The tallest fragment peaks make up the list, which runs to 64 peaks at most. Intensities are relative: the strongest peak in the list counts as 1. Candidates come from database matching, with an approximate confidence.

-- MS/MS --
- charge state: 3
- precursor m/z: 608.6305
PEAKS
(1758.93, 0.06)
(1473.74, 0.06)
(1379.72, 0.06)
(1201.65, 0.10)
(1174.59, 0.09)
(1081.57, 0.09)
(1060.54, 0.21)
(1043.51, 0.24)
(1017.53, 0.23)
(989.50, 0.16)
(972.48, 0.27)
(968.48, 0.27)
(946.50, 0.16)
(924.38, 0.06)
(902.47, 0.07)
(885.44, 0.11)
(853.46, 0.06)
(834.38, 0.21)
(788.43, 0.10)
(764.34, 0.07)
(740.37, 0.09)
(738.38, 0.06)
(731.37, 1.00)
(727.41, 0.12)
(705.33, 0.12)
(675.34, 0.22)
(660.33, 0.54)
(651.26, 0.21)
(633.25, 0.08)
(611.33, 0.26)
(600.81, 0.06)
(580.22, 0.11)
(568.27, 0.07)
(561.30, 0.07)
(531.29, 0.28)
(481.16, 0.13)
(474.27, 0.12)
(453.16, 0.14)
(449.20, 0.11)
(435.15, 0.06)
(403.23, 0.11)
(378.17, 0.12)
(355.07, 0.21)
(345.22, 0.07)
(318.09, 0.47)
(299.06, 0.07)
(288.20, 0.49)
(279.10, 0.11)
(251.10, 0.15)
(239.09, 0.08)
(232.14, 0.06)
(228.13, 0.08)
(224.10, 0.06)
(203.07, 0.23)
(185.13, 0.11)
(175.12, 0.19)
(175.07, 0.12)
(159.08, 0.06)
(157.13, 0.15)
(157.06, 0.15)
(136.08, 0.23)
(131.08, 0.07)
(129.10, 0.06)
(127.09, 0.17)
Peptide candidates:
1) SDDYVAIASK[+43.0058]AEQDLR	strong
PTMs: carbamylation on K10; Formula: C76H122N22O30; Monoisotopic mass: 1822.8697 Da; Explained intensity: 62%; Cleavages seen: 14 of 15
Matched peaks:
mz,ion
175.12,y1
288.20,y2
403.23,y3
531.29,y4
660.33,y5
731.37,y6
902.47,y7
989.50,y8
1060.54,y9
203.07,b2
318.09,b3
481.16,b4
580.22,b5
651.26,b6
764.34,b7
885.44,y7-NH3
972.48,y8-NH3
1043.51,y9-NH3
633.25,b6-H2O
175.07,a2
453.16,a4
131.08,internal AS-CO
157.13,internal AI-CO
159.08,internal AS
185.13,internal AI
251.10,internal DY-CO
279.10,internal DY
378.17,internal DYV
449.20,internal DYVA
136.08,Imm-Y

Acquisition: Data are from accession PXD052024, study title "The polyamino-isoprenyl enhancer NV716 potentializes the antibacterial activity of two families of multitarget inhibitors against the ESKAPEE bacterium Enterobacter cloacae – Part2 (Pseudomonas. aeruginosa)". Source species: Pseudomonas aeruginosa BWHPSA046. The peptides come from proteins digested with trypsin. Instrument | Q Exactive Plus. Fragments with a clear isotope pattern were recalculated as singly charged ions.